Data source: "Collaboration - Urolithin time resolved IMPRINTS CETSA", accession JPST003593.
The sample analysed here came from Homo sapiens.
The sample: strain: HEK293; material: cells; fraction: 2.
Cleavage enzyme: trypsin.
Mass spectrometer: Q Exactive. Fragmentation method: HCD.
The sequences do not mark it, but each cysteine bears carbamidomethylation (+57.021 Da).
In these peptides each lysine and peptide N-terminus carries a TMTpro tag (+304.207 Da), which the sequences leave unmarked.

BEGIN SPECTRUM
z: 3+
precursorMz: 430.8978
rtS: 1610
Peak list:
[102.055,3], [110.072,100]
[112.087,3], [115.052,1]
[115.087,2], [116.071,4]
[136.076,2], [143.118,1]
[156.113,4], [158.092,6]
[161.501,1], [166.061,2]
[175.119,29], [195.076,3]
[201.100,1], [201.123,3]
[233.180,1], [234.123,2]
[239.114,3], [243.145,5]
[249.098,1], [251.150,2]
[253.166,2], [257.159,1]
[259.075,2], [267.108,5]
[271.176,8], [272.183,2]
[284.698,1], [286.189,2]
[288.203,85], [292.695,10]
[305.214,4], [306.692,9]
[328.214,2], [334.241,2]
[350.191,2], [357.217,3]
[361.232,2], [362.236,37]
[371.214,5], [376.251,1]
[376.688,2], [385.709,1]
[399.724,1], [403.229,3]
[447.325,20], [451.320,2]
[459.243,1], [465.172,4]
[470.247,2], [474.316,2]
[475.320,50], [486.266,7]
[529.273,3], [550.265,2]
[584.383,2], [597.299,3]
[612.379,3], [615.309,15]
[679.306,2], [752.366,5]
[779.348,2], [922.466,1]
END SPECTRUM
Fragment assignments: 175.12 (y1 +R); 288.20 (y2 +I); 403.23 (y3 +D); 550.27 (y4 +M[Oxidation]); 679.31 (y5 +E); 362.24 (b1 +G); 475.32 (b2 +L); 612.38 (b3 +H); 306.69 (b3²⁺); 371.21 (b4²⁺ +E); 158.09 (y1-NH3); 271.18 (y2-NH3); 486.27 (y4-CH4SO); 615.31 (y5-CH4SO); 752.37 (y6-CH4SO); 334.24 (a1); 447.33 (a2); 584.38 (a3); 239.11 (internal HE-CO); 249.10 (internal HE-H2O); 251.15 (internal LH); 267.11 (internal HE); 102.06 (Imm-E); 110.07 (Imm-H); 112.09 (Imm-R-NH3); 305.21 (intact tag)
Peptide: GLHEM[Oxidation]DIR [high]
PTMs: oxidation on M5 | Chemical formula: C48[13C]7H92N14[15N]2O17S | Theoretical neutral mass: 1289.6723 Da | Precursor error: -0.5 ppm | Source protein: Filamin-A (FLNA, P21333) | Position in protein: 1838-1845 | Protein's organism: Homo sapiens | Precursor neutral mass: 1289.672 Da